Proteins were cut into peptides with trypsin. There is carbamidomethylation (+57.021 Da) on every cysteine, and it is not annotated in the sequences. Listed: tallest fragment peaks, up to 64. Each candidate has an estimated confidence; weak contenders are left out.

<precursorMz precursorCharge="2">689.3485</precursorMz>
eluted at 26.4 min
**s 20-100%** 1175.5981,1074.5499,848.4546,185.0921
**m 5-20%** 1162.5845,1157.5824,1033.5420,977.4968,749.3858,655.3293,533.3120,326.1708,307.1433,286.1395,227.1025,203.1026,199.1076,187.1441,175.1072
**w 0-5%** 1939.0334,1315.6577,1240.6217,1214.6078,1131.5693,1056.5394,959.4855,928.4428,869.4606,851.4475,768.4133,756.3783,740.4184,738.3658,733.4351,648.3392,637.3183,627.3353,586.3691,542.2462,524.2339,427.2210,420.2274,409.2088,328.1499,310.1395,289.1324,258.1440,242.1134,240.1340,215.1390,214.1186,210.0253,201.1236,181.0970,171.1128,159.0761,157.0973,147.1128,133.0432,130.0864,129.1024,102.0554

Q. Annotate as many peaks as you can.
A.
* 102.0554 = immonium E
* 129.1024 = y1-H2O
* 130.0864 = y1-NH3
* 133.0432 = immonium C(cam)
* 147.1128 = y1
* 171.1128 = internal-TP-CO
* 175.1072 = a2
* 181.0970 = internal-TP-H2O
* 185.0921 = b2-H2O
* 199.1076 = internal-TP
* 201.1236 = internal-VT
* 203.1026 = b2
* 227.1025 = internal-PE
* 286.1395 = b3-H2O
* 289.1324 = y2-H2O
* 307.1433 = y2
* 310.1395 = internal-TPE-H2O
* 326.1708 = internal-PEV
* 328.1499 = internal-TPE
* 420.2274 = y3
* 427.2210 = internal-TPEV
* 533.3120 = y4
* 542.2462 = internal-PEVTD
* 648.3392 = y5
* 655.3293 = internal-PEVTDL
* 749.3858 = y6
* 848.4546 = y7
* 959.4855 = y8-H2O
* 977.4968 = y8
* 1056.5394 = y9-H2O
* 1074.5499 = y9
* 1157.5824 = y10-H2O
* 1175.5981 = y10

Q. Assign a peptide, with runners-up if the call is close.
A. {"TTTPEVTDLICK": "99%"}

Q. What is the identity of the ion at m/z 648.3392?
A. m/z 648.3392 is assigned as y5, that is, the last 5 residues (DLICK), charge 1+.